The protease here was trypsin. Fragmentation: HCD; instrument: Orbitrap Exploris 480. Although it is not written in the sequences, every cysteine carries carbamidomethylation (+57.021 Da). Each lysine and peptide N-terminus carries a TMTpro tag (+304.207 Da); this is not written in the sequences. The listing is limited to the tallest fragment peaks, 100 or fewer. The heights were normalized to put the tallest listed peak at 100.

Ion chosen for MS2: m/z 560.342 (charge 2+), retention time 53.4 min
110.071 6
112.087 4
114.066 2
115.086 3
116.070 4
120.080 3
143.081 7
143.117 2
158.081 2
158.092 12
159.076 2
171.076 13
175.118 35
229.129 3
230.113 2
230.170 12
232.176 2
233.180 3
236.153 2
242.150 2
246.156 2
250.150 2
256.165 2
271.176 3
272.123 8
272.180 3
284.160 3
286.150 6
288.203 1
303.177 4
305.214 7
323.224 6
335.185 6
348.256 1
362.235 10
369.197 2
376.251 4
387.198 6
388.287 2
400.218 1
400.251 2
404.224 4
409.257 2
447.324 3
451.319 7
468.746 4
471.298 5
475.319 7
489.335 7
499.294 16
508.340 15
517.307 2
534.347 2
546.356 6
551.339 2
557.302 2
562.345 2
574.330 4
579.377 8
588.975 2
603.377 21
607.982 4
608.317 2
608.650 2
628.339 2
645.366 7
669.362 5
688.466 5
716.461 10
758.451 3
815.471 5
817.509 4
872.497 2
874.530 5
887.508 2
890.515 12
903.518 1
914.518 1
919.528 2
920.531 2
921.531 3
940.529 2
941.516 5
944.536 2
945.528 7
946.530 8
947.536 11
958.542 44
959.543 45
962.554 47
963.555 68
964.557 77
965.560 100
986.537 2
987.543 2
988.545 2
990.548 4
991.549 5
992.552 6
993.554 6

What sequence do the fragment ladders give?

Neutral mass 1118.669 Da (precursor m/z 560.342, 2+).

The y-ion series, read from the C-terminus, with a start of 19.018 (water plus a proton):
y1 175.118: +156.100 = R
y2 246.156: +71.038 = A
y3 303.177: +57.021 = G
y4 404.224: +101.047 = T
y5 517.307: +113.083 = L/I
y6 574.330: +57.023 = G
y7 645.366: +71.036 = A
y8 758.451: +113.085 = L/I
Taking the last y ion from MH+ leaves 361.23 = G with the terminal +304.21

The b ions, taken from the N-terminus, build up from a proton (1.007):
b1 362.235: +361.228 = G with the terminal +304.21
b2 475.319: +113.084 = L/I
b3 546.356: +71.037 = A
b4 603.377: +57.021 = G
b5 716.461: +113.084 = L/I
b6 817.509: +101.048 = T
b7 874.530: +57.021 = G
Subtracting water and the last b ion from MH+: 227.14 = a gap (could be A + R, or L/I + N, or Q + V, in either order)

matched_peptide = GIAGITGAR; calculated_mass = 1118.673 Da. The steps do not tell L from I, so the letters chosen there are not shown by the ladders.

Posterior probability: 0.99
Peak identities: 175.118 is y1+ +R, 246.156 is y2+ +A, 303.177 is y3+ +G, 404.224 is y4+ +T, 517.307 is y5+ +I, 574.330 is y6+ +G, 645.366 is y7+ +A, 758.451 is y8+ +I, 362.235 is b1+ +G, 475.319 is b2+ +I, 546.356 is b3+ +A, 603.377 is b4+ +G, 716.461 is b5+ +I, 817.509 is b6+ +T, 874.530 is b7+ +G, 158.092 is y1-NH3+, 229.129 is y2-NH3+, 286.150 is y3-NH3+, 387.198 is y4-NH3+, 499.294 is y5-H2O+, 250.150 is y5-H2O++, 557.302 is y6-NH3+, 628.339 is y7-NH3+, 447.324 is a2+, 688.466 is a5+, 551.339 is parent-H2O++, 230.113 is int(TGA), 242.150 is int(IAG), 112.087 is Imm-R-NH3, 305.214 is tag ion